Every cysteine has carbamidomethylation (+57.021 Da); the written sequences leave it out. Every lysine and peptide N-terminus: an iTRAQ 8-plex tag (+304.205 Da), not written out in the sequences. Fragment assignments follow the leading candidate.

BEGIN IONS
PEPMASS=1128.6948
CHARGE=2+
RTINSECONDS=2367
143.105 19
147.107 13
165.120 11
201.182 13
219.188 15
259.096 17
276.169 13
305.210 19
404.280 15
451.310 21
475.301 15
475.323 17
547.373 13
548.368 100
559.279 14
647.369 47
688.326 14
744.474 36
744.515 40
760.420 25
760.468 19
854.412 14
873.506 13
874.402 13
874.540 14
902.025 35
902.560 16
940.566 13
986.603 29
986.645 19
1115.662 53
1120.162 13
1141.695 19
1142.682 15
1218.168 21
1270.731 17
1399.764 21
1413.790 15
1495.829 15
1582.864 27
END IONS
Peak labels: y1 +K 451.310, y2 +P 548.368, y8 1141.695, y9 +E 1270.731, b2 +GI 475.323, b4 +GD 647.369, b7 +LLL 986.603, b8 +E 1115.662, b11 +PSN 1413.790, y6-NH3 940.566, b12-NH3 1495.829, precursor-NH3²⁺ 1120.162
Top hit: GIGDLLLEPSNVPVPK
Match probability: 0.90
Alternative assignments: none found
Modified residues: only the fixed ones
Formula: C89[13C]14H174N24[15N]2O29
Mass error: +17.7 ppm
Explained intensity: 41%
Precursor neutral mass: 2255.375 Da

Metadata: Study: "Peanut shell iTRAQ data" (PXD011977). Species of origin: Arachis hypogaea. Sample details: run type: fraction series; material: shell; extract: high-pH reversed-phase peptide fraction; itraq channels: mixed treatment conditions. Protease: trypsin. These spectra were measured on TripleTOF 5600.